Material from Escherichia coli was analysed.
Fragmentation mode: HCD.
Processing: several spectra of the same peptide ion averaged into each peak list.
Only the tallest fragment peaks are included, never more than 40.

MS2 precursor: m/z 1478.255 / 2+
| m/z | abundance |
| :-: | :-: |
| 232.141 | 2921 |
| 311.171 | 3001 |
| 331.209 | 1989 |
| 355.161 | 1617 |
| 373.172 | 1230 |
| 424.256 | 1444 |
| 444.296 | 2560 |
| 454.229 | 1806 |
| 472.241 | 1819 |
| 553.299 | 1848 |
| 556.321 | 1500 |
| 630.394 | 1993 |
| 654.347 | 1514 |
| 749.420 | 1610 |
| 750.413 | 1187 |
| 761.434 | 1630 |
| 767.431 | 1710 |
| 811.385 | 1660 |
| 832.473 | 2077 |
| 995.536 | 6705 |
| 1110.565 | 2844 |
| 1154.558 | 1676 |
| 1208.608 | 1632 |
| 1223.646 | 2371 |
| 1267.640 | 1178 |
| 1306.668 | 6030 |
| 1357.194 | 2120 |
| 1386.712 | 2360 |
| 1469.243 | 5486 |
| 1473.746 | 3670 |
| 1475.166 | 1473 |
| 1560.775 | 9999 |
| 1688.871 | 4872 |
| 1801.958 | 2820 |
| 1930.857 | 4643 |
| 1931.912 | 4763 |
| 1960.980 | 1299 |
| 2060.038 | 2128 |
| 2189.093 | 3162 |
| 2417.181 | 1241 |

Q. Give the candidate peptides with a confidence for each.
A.
#1 EITPVNIEEELKSSYLDYAMSVIVGR (confidence 99%)

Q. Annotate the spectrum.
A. 232.14 -> y2+ | 311.17 -> int PVN | 331.21 -> y3+ | 424.26 -> int PVNI | 444.30 -> y4+ | 553.30 -> int PVNIE | 630.39 -> y6+ | 654.35 -> b6+ | 749.42 -> b7-H2O+ | 750.41 -> b7-H2O+ 13C | 761.43 -> y7+ | 767.43 -> b7+ | 832.47 -> y8+ | 995.54 -> y9+ | 1110.57 -> y10+ | 1154.56 -> b10+ | 1208.61 -> y21++ | 1223.65 -> y11+ | 1267.64 -> b11+ | 1306.67 -> y23++ | 1357.19 -> y24++ | 1386.71 -> y12+ | 1469.24 -> precursor-H2O++ | 1473.75 -> y13+ | 1560.78 -> y14+ | 1688.87 -> y15+ | 1801.96 -> y16+ | 1960.98 -> b17+ | 2060.04 -> y18+ | 2189.09 -> y19+

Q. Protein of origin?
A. DNA gyrase subunit A (gyrA, P0AES4), residues 7 to 32.

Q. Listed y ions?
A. y2, y3, y4, y6, y7, y8, y9, y10, y11, y12, y13, y14, y15, y16, y18, y19, y21, y23 and y24.